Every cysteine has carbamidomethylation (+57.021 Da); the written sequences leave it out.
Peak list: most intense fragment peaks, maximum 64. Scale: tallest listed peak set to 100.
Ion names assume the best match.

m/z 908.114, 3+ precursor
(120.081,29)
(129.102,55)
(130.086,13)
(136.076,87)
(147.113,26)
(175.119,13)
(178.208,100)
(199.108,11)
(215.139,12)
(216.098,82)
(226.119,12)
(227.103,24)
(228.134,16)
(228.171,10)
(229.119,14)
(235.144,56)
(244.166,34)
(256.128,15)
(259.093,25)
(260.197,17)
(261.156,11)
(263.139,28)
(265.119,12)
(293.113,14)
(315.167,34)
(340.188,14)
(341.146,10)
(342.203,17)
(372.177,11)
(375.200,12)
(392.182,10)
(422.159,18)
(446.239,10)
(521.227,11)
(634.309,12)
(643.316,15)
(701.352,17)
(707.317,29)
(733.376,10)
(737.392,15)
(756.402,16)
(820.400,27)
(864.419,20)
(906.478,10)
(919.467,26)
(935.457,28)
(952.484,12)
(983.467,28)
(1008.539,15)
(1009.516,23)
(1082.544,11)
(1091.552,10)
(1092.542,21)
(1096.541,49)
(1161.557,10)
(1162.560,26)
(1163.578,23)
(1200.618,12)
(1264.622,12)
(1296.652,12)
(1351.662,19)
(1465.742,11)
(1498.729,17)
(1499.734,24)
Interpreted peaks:
y1 147.113
y2 261.156
y3 375.200
y4 446.239
y6 707.317
y7 820.400
y8 983.467
y9 1096.541
b2 263.139
b3 392.182
b4 521.227
b5 634.309
b6 733.376
b8 1008.539
y1-H2O 129.102
y1-NH3 130.086
y6-CH4SO 643.316
y7-CH4SO 756.402
y8-CH4SO 919.467
y18-NH3²⁺ 1092.542
a2 235.144
EIV internal 342.203
EEI internal 372.177
YEE internal 422.159
F immonium 120.081
Y immonium 136.076
Peptide: VYEEIVKFPYENNLYINM(ox)ANNK with an M+1 precursor
Estimated confidence: 0.90
PTMs: oxidation on M18
Calculated mass: 2720.3156 Da
Bond coverage: 14 of 21
Observed mass: 2721.320 Da (M+1 peak)
Order not fixed by the main ion series: V1-Y2, K7-F8, P9-N13, N17-M18

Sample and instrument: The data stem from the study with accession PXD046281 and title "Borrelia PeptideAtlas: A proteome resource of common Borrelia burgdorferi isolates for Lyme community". The sample was taken from Borreliella burgdorferi. Sample details: run type: fraction series; strain: B31-5A4; extract: total proteome, high pH reversed-phase fractionation; fraction: fraction 11.